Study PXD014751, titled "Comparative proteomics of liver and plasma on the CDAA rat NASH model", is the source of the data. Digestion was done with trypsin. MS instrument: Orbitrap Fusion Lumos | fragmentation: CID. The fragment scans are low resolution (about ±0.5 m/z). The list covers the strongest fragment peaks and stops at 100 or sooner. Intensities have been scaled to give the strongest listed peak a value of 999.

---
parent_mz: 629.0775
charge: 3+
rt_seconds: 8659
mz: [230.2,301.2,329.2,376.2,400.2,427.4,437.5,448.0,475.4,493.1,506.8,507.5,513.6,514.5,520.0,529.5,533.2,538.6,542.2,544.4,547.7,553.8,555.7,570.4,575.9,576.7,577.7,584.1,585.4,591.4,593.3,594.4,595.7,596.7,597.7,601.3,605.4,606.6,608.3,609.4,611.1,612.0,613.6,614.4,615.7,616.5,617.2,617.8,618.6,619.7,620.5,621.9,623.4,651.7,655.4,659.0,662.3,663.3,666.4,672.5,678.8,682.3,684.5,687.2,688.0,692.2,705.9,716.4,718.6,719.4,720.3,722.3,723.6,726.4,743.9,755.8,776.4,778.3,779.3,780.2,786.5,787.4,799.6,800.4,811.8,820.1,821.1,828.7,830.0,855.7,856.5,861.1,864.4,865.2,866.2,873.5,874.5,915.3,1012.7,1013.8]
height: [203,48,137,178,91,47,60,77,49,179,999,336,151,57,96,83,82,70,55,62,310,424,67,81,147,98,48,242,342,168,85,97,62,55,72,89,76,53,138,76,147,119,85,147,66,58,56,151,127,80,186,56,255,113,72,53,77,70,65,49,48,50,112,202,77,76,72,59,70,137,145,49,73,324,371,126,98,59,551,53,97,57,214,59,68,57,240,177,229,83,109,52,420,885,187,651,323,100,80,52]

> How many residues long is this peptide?
12 residues long.

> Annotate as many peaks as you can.
mz,ion
376.2,y1
475.4,y2
719.4,y4
776.4,y5
873.5,y6
437.5,y6 2+
651.7,y8 2+
687.2,y9 2+
743.9,y10 2+
779.3,y11 2+
520.0,y11 3+
329.2,b1
400.2,b2
655.4,b5
1012.7,b6
506.8,b6 2+
705.9,b10 2+
755.8,b11 2+
605.4,y3-NH3
301.2,a1
584.1,b8 2+ or b4
874.5,y6 iso1
1013.8,b6 iso1

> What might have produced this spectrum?
[+229.1629]-VALAAK[+229.1629]PGPFVK[+229.1629], probability 99%

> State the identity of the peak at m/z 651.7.
The identity of the m/z 651.7 peak is y8 2+: the last 8 residues (AKPGPFVK), charge 2+.